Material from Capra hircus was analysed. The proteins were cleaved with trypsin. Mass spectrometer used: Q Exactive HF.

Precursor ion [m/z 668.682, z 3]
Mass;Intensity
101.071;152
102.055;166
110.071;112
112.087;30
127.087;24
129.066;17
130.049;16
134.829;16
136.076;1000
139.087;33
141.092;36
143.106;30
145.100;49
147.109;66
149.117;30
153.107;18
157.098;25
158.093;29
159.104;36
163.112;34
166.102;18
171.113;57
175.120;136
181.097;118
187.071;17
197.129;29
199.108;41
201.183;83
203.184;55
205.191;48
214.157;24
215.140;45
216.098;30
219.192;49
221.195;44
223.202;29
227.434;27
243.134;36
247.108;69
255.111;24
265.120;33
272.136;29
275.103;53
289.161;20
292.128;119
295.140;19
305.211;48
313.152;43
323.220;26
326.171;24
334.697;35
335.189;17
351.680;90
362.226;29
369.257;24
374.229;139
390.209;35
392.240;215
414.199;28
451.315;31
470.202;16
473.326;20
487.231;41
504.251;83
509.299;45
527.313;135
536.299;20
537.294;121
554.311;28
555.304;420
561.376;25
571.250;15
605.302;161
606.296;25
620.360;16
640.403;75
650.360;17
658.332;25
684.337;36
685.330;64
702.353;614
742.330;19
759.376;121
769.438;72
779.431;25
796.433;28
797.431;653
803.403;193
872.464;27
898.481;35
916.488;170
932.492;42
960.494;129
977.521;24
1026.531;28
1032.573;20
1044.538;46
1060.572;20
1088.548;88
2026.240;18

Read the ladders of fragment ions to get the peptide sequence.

For the precursor at m/z 668.682 in charge state 3+, the neutral mass is 2003.024 Da.

y fragments, read from the C-terminus, starting with one water and one proton (19.018):
y1 175.120: +156.102 = R
y2 289.161: +114.041 = N
y3 390.209: +101.048 = T
y4 504.251: +114.042 = N
y5 605.302: +101.051 = T
y6 702.353: +97.051 = P
y7 803.403: +101.050 = T
y8 916.488: +113.085 = L/I
y9 1044.538: +128.050 = Q
MH+ exceeds the last y ion by 959.49, corresponding to an open gap

b ladder from the N-terminus, baseline proton = 1.007:
b1 392.240: +391.233 = S with the terminal +304.21
b2 555.304: +163.064 = Y
b4 797.431: +242.127 = a gap consistent with E + L/I
b5 960.494: +163.063 = Y
b6 1088.548: +128.054 = Q

Together the steps give [iTRAQ8plex]-SY[gap 242.127]YQLTPTNTNR, with each open stretch written as its mass. L = Leu or Ile.

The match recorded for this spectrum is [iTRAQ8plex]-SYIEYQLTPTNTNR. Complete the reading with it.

- IE: calculated 242.127, observed 242.127
Calculated mass 2003.027 Da; observed 2003.024 Da.

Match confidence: 99%
Explained peaks: 101.071 [imm Q], 102.055 [imm E], 112.087 [imm R-17], 136.076 [imm Y], 158.093 [y1-17], 171.113 [int TP-28], 175.120 [y1], 181.097 [int TP-18], 197.129 [int LT-18], 199.108 [int TP], 215.140 [int LT], 216.098 [int TN], 243.134 [int IE], 272.136 [y2-17], 289.161 [y2], 292.128 [int YQ], 295.140 [int PTN-18], 305.211 [tag ion], 313.152 [int PTN], 351.680 [y6^2], 390.209 [y3], 392.240 [b1], 414.199 [int TPTN], 487.231 [y4-17], 504.251 [y4], 527.313 [a2], 537.294 [b2-18], 555.304 [b2], 605.302 [y5], 640.403 [a3], 684.337 [y6-18], 685.330 [y6-17], 702.353 [y6], 769.438 [a4], 779.431 [b4-18], 797.431 [b4], 803.403 [y7], 898.481 [y8-18], 916.488 [y8], 960.494 [b5], 1026.531 [y9-18], 1044.538 [y9], 1088.548 [b6]